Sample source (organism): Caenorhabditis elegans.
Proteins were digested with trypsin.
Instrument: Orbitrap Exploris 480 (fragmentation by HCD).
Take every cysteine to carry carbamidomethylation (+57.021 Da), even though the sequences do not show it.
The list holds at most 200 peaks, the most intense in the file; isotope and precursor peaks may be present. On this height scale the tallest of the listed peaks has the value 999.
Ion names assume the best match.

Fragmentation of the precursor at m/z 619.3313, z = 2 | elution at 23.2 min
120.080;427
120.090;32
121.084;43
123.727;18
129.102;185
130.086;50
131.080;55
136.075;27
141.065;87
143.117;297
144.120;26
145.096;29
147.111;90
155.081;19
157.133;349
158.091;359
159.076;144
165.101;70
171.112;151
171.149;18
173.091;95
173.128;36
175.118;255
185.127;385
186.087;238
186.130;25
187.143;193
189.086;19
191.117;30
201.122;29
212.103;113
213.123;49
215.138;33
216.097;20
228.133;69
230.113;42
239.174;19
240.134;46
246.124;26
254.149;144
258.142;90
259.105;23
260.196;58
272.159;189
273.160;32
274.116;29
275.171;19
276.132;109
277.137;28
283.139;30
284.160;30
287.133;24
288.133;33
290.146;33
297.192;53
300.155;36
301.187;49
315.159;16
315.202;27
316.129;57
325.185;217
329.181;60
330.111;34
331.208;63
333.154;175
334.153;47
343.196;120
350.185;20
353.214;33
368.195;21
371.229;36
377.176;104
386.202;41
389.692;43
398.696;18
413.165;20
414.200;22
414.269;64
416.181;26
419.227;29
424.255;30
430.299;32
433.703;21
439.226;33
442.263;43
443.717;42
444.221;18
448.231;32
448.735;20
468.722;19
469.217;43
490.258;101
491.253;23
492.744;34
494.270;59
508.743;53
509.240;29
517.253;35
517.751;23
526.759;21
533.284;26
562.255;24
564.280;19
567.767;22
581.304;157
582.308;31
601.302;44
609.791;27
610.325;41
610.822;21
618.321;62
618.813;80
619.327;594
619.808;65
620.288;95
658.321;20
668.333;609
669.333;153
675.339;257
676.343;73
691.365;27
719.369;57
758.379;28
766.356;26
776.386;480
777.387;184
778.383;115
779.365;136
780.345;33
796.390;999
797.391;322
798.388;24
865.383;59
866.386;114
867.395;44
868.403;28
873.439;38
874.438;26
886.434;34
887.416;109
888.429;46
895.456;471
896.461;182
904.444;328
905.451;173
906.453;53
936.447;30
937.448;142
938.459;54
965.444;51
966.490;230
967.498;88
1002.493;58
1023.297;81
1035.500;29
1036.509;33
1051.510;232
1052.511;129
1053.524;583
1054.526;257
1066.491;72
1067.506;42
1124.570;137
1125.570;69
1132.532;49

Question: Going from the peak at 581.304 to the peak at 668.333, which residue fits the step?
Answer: The residue mass of serine (S) is 87.032, which matches the gap of 87.029.

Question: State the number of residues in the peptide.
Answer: 12 amino acid residues.

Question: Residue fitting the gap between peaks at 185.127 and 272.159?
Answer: The gap amounts to 87.032; the matching residue is serine (S) at residue mass 87.032.

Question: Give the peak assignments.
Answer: y1 +R at 175.118, y3 +GV at 331.208, y4 +Y at 494.270, y5 +S at 581.304, y6 +S at 668.333, y7 +Q at 796.390, y7^2 at 398.696, y8 +V at 895.456, y8^2 at 448.231, y9 +A at 966.490, y10 +S at 1053.524, y11 +A at 1124.570, b2 +LA at 185.127, b3 +S at 272.159, b4 +A at 343.196, b5 +V at 442.263, y1-NH3 at 158.091, y5-NH3 at 564.280, y7-NH3 at 779.365, y7-H2O^2 at 389.692, y8-H2O^2 at 439.226, y10-NH3 at 1036.509, b3-H2O at 254.149, b4-H2O at 325.185, b5-H2O at 424.255, a2 at 157.133, a4 at 315.202, a5 at 414.269, precursor-H2O^2 at 610.325, precursor^2 at 619.327, int(AS-CO) at 131.080, int(AS-H2O) at 141.065, int(AV-CO) at 143.117, int(AS) at 159.076, int(AV) at 171.112, int(ASA-H2O) at 212.103, int(QS) at 216.097, int(VQ) at 228.133, int(ASA) at 230.113, int(SAV-H2O) at 240.134, int(SAV) at 258.142, int(ASAV) at 329.181, int(SAVQ) at 386.202, imm. Y at 136.075, int(AV-CO) isotope at 144.120, b2 isotope at 186.130, b3 isotope at 273.160, y8^2 isotope at 448.735, y5 isotope at 582.308, precursor-H2O^2 isotope at 610.822, y6 isotope at 669.333, y7 isotope at 797.391, y7 2nd isotope at 798.388, y8 isotope at 896.461, y9 isotope at 967.498, y10 isotope at 1054.526, y11 isotope at 1125.570

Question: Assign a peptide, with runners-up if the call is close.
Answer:
1. LASAVQSSYGVR, 0.99

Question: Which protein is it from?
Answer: PH domain-containing protein (pkhm-2, A0A8S4QCL7), residues 702 to 713.

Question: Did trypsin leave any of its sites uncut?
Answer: None present.